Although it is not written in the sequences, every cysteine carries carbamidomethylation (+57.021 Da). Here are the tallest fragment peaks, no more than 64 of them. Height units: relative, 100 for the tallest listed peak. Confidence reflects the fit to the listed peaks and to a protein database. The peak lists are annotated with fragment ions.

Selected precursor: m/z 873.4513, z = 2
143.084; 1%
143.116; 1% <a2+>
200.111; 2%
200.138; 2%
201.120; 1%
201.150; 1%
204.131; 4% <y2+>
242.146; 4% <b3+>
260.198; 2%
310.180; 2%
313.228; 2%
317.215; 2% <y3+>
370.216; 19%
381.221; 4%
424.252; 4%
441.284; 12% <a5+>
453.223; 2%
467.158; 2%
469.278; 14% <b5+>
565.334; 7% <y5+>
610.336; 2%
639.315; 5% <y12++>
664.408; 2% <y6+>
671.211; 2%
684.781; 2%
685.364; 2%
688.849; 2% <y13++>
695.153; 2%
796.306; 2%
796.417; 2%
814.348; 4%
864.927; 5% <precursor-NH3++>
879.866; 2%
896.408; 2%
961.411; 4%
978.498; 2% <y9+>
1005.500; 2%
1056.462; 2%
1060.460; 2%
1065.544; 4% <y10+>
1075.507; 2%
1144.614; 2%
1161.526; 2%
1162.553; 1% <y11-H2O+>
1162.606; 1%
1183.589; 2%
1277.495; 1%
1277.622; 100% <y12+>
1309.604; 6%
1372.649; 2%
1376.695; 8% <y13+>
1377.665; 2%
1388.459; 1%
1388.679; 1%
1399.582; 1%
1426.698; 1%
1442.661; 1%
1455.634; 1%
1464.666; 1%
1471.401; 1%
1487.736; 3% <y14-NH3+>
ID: VAAQVPDSGPCVTFIGK (0.99)
Theoretical neutral mass: 1744.8818 Da; Precursor error: +3.6 ppm; Explained intensity: 61%; Bonds covered: 9 of 16; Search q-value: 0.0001; Neutral mass: 1744.888 Da

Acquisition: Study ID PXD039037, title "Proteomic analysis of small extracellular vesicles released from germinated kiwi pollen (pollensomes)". The sample under study is from Actinidia chinensis. Experimental condition: material: extracellular vesicles from pollen; treatment: germinated pollen; medium: germination medium (10% sucrose, boric acid, calcium nitrate). The proteins had been digested by trypsin. Spectra were acquired on TripleTOF 6600.